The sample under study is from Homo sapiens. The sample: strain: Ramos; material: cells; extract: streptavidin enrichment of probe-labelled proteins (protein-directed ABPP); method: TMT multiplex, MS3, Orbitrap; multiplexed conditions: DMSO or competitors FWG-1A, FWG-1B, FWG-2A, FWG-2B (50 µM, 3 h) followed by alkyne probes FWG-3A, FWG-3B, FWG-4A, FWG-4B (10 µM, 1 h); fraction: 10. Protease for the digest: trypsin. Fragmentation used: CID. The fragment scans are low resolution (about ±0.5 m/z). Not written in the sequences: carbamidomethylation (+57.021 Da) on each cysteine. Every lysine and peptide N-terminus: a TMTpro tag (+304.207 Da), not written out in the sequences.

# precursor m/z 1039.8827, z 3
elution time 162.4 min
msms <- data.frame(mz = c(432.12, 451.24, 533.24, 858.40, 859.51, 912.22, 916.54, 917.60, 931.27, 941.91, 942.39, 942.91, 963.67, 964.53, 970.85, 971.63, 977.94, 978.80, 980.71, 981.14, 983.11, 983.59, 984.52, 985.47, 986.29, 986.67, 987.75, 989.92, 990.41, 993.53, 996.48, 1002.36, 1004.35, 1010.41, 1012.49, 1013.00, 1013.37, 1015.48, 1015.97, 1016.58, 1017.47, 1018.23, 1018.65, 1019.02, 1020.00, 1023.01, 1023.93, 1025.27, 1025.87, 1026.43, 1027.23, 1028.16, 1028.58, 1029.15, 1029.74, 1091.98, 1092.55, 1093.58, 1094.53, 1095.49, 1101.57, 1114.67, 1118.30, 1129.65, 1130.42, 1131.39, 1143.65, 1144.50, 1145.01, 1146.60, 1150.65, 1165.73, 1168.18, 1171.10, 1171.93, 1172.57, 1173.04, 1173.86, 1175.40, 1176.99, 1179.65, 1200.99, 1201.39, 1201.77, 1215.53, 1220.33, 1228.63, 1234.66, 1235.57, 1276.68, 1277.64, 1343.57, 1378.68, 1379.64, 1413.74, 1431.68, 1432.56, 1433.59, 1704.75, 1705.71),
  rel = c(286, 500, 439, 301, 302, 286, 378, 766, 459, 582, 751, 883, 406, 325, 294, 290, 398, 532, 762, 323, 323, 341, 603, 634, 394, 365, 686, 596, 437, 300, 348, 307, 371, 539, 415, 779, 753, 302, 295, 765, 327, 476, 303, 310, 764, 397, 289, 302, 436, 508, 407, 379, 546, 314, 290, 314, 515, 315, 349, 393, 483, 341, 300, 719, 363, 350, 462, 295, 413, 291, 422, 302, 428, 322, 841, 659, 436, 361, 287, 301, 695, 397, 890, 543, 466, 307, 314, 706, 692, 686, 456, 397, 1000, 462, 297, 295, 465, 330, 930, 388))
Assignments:
y4	432.12
y10	996.48
y11	1095.49
y13	1378.68
y16	1704.75
b2	533.24
b6	917.60
b7	1016.58
b8	1129.65
b9	1276.68
b10	1413.74
b15++	1012.49
b7 iso1	1017.47
b9 iso1	1277.64
y13 iso1	1379.64
y16 iso1	1705.71
Suggested sequence: DLGVLDVIFHPTQPWVFSSGADGTVR (moderate, 65%); other (very low, 35%)
Observed mass: 3116.626 Da